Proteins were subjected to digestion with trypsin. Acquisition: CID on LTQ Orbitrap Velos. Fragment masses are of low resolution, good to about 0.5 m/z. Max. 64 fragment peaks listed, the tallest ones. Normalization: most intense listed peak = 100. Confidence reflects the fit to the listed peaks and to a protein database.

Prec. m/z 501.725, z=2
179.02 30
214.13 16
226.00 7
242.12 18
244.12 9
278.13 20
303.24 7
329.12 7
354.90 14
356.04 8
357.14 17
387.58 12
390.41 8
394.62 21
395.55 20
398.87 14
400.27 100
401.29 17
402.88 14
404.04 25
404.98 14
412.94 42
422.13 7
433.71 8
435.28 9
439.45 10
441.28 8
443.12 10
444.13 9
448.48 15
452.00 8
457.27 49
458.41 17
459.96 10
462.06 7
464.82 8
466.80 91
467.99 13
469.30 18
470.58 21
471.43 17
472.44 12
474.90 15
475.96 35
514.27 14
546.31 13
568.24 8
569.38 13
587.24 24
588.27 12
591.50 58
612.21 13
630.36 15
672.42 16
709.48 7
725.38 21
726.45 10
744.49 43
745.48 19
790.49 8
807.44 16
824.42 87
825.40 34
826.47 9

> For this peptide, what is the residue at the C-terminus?
C, that is, cysteine.

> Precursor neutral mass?
Subtract 1.00728 from the m/z and multiply the result by 2: 1001.435 Da.

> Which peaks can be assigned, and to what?
y1 +C[+57.0215] 179.02
y2 +V 278.13
y5 +GPN 546.31
b2 +GR 214.13
b3 +D 329.12
b4 +Q 457.27
b5 +G 514.27
b7 +PN 725.38
b8 +V 824.42
b8^2 412.94
b4 13C 458.41
b7 13C 726.45
b8 13C 825.40

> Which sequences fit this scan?
GRDQGPNVC[+57.0215]
Est. probability: 99%

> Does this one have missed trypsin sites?
Cleavage did not occur after R2; the total is 1.

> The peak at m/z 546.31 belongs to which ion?
The identity of the m/z 546.31 peak is y5: the last 5 residues (GPNVC), charge 1+.

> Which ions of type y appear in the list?
y1, y2 and y5.

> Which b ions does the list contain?
b2, b3, b4, b5, b7 and b8.